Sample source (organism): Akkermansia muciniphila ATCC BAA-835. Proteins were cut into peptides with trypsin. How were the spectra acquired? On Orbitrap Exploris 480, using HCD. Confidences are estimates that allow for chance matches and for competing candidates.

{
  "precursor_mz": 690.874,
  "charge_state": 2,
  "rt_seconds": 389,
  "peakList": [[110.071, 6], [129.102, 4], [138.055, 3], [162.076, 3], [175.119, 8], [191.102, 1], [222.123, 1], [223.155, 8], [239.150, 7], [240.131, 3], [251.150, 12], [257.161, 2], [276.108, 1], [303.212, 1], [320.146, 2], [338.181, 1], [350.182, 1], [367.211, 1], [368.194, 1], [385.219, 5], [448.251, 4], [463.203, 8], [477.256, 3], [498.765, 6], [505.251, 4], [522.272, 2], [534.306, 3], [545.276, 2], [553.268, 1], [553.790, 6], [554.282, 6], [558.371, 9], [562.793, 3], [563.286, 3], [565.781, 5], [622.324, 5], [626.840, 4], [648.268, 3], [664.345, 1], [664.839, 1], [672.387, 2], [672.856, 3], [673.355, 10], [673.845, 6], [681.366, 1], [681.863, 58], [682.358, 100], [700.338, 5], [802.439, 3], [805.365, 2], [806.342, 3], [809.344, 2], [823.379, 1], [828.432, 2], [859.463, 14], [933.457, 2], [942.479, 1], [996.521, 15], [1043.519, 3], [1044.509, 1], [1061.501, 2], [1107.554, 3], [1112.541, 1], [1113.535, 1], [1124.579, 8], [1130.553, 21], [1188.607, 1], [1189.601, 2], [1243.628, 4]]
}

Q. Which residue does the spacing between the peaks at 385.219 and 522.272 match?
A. The gap is 137.053, which matches histidine (H), residue mass 137.059.

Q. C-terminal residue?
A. Arginine, i.e. R.

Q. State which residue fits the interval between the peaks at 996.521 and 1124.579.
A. The observed gap, 128.058, agrees with the residue mass of glutamine (Q), 128.059.

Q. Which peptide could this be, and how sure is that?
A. QKQHGEDAAIKR - 0.99

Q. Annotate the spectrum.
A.
y1 +R 175.12
y2 +K 303.21
y5 +AAI 558.37
y7 +ED 802.44
y8 +G 859.46
y9 +H 996.52
y9++ 498.77
y10 +Q 1124.58
y10++ 562.79
y11++ +K 626.84
b2 +QK 257.16
b3 +Q 385.22
b4 +H 522.27
y10-NH3 1107.55
y10-H2O++ 553.79
y10-NH3++ 554.28
b2-H2O 239.15
b2-NH3 240.13
b3-H2O 367.21
b3-NH3 368.19
b4-NH3 505.25
b7-H2O 805.37
b7-NH3 806.34
b10-NH3 1061.50
b11-H2O 1188.61
b11-NH3 1189.60
p-H2O++ 681.86
p-NH3++ 682.36
imm H 110.07